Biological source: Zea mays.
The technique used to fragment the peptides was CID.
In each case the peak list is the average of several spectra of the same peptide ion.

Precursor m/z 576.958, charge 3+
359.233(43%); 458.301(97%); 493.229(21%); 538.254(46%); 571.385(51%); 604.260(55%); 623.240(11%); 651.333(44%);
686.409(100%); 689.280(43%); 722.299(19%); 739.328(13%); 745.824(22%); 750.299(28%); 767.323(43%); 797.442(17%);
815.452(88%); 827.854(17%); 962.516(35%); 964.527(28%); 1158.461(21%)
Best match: VFDNQYFEDLVALR
Confidence: near certain
Modified residues: none; Theoretical neutral mass: 1727.8519 Da
Peak annotations:
m/z 359.23: y3
m/z 458.30: y4
m/z 571.39: y5
m/z 604.26: b5
m/z 686.41: y6
m/z 739.33: a6
m/z 750.30: b6-17
m/z 767.32: b6
m/z 797.44: y7-18
m/z 815.45: y7
m/z 962.52: y8
m/z 1158.46: b9